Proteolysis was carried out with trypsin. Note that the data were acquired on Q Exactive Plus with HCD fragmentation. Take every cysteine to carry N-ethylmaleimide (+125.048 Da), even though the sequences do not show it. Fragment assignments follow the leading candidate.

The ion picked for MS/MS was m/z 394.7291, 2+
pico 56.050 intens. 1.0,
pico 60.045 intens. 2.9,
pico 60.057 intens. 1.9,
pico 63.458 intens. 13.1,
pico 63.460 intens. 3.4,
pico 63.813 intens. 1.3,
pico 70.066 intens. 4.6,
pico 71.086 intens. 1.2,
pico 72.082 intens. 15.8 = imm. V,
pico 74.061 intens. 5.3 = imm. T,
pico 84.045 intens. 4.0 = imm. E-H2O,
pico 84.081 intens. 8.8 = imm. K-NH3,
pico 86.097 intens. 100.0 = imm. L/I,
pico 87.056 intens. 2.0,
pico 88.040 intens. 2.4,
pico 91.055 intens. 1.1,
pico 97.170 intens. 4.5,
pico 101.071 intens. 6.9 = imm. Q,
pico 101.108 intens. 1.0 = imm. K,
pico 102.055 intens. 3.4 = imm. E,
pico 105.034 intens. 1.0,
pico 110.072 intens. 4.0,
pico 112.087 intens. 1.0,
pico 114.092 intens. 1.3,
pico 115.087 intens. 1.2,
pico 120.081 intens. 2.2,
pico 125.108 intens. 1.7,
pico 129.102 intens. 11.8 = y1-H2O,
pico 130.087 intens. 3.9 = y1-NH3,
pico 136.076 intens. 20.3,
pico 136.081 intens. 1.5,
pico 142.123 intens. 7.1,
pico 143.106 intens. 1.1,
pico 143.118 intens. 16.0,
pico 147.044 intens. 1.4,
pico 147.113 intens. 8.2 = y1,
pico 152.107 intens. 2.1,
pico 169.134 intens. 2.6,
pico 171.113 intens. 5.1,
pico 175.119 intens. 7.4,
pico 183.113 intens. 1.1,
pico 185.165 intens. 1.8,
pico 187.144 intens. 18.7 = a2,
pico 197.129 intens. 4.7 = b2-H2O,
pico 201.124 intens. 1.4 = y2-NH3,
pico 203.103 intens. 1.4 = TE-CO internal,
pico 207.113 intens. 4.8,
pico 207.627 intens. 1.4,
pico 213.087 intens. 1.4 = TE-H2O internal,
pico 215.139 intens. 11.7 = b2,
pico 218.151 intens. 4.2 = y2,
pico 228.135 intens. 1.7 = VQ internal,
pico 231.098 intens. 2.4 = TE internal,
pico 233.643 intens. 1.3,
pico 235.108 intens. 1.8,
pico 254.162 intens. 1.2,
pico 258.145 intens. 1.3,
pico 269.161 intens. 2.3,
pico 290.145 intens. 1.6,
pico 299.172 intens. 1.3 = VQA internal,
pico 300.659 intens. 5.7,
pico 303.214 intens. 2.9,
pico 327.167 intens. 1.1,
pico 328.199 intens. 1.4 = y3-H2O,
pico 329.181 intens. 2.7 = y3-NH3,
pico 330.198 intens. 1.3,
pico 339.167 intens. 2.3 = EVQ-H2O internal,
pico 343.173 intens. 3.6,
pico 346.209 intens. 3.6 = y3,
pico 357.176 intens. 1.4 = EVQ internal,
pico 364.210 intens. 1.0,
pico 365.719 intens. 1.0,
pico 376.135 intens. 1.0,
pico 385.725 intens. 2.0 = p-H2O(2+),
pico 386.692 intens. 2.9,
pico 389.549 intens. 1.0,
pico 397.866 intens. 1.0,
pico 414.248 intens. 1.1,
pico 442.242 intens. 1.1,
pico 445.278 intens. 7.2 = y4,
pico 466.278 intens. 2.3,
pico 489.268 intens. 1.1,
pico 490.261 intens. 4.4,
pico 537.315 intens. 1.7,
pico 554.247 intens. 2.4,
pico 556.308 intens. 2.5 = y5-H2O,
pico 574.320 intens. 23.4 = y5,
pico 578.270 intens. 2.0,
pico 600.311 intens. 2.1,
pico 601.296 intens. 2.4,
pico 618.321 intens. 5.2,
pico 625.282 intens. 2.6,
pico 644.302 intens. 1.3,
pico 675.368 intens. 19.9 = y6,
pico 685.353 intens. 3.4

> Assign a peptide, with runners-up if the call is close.
LTEVQAK [confident]

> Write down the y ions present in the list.
y1, y2, y3, y4, y5 and y6.